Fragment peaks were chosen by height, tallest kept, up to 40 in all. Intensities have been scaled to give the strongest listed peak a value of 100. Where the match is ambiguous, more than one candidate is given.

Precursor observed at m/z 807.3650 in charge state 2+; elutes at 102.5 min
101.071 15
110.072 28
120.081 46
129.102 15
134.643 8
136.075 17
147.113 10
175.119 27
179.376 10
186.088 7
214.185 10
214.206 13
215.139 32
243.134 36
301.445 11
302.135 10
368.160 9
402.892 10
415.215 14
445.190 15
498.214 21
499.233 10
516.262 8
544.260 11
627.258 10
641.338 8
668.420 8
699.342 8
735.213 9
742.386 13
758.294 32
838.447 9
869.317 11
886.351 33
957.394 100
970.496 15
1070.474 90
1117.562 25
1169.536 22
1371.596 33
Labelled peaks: {"101.071": "Q immonium", "136.075": "Y immonium", "175.119": "y1", "215.139": "a2", "243.134": "b2", "302.135": "int. SDV", "415.215": "int. SDVL", "445.190": "b4", "498.214": "y3", "516.262": "a5", "544.260": "b5", "627.258": "y4", "758.294": "y5", "869.317": "y6-NH3", "886.351": "y6", "957.394": "y7", "1070.474": "y8", "1169.536": "y9", "1371.596": "y11"}
ID: LESDVLAQMEYC(cam)R
Match confidence: 99%
Molecular formula: C67H108N18O24S2
Share of listed intensity explained: 66%
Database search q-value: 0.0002
Observed mass: 1612.715 Da
Order taken from the database: L1-E2, S3-D4, Y11-C12

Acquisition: The sample material stems from Sus scrofa domesticus. Protease used: trypsin. Spectra were acquired by HCD fragmentation; the instrument was Q Exactive HF.